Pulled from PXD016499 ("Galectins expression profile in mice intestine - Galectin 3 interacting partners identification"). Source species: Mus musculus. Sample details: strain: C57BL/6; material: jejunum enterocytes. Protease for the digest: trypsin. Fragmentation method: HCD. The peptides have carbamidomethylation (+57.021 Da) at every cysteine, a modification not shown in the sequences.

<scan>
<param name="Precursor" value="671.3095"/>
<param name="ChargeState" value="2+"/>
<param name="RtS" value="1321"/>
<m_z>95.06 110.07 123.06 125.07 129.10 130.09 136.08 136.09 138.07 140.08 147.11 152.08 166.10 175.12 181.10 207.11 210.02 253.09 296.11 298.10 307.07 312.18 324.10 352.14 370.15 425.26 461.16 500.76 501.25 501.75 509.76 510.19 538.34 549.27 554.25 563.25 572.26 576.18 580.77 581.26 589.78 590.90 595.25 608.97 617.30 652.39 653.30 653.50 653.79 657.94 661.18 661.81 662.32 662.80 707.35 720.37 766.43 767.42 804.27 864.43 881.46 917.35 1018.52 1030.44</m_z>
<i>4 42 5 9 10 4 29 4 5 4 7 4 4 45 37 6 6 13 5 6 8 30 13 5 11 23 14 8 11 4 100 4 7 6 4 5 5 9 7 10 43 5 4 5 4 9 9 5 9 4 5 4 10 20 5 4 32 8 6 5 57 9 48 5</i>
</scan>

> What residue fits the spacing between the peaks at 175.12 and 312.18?
Measured gap 137.06 versus residue mass 137.06: a match to histidine (H).

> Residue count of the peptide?
10 residues long.

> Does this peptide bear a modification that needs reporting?
Nope.

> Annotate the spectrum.
y_1 +R 175.12 | y_2 +H 312.18 | y_3 +I 425.26 | y_4 +I 538.34 | y_5 +N 652.39 | y_6 +N 766.43 | y_7 +D 881.46 | y_8 +H 1018.52 | y_8²⁺ 509.76 | y_9²⁺ +C 589.78 | b_2 +YC 324.10 | b_3 +H 461.16 | b_6 +DNN 804.27 | b_7 +I 917.35 | b_8 +I 1030.44 | y_7-NH3 864.43 | y_8-H2O²⁺ 500.76 | y_9-H2O²⁺ 580.77 | y_9-NH3²⁺ 581.26 | a_2 296.11 | p-NH3²⁺ 662.80 | internal-HD 253.09 | internal-CH 298.10 | immonium H 110.07 | immonium Y 136.08

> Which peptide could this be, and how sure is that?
{"YCHDNNIIHR": "confident"}

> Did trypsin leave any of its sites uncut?
Zero missed sites.

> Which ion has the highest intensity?
It is y_8²⁺ at m/z 509.76: the last 8 residues (HDNNIIHR), charge 2+.

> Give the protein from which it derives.
Peripheral plasma membrane protein CASK (Cask, O70589), residues 131 to 140.

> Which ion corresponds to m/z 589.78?
The ion y_9²⁺ gives the peak at m/z 589.78; it corresponds to the last 9 residues (CHDNNIIHR), charge 2+.